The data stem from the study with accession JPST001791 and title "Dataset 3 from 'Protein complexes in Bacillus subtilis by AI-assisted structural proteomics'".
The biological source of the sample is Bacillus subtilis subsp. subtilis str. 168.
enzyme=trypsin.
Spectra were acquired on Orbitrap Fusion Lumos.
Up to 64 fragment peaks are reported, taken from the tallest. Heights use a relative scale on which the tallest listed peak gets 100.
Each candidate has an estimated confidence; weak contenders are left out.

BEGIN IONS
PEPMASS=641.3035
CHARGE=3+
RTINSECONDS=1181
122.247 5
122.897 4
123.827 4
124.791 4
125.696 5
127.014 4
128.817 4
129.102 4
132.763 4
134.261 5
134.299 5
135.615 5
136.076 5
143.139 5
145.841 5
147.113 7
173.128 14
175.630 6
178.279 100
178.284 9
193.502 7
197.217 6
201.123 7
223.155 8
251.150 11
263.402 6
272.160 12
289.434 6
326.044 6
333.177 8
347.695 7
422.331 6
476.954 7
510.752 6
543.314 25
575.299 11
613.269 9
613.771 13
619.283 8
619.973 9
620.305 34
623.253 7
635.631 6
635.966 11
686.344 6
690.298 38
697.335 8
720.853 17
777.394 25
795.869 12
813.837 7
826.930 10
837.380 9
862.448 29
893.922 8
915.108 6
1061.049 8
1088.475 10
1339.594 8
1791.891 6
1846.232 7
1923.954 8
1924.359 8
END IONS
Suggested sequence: HLM[Oxidation]VVTHGEDEDPLADK
Conf.: 90%
Also possible: none in contention
Mods: oxidation on M3
Elemental formula: C81H128N22O30S
Calculated monoisotopic mass: 1920.8887 Da
Error: -0.0 ppm
Bonds covered: 7 of 16
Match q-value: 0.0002
From protein: Uroporphyrinogen-III C-methyltransferase (nasF, P42437)
Protein positions: 257-273
Peak assignments:
y1 +K	147.113
y3 +AD	333.177
y5 +PL	543.314
y5^2	272.160
y10	1088.475
y11^2 +H	613.269
b2 +HL	251.150
b9^2	510.752
b12^2 +DED	690.298
y1-H2O	129.102
a2	223.155
p-CH4SO^3	619.973
p-NH3^3	635.631
y11^2 13C	613.771
p-NH3^3 13C	635.966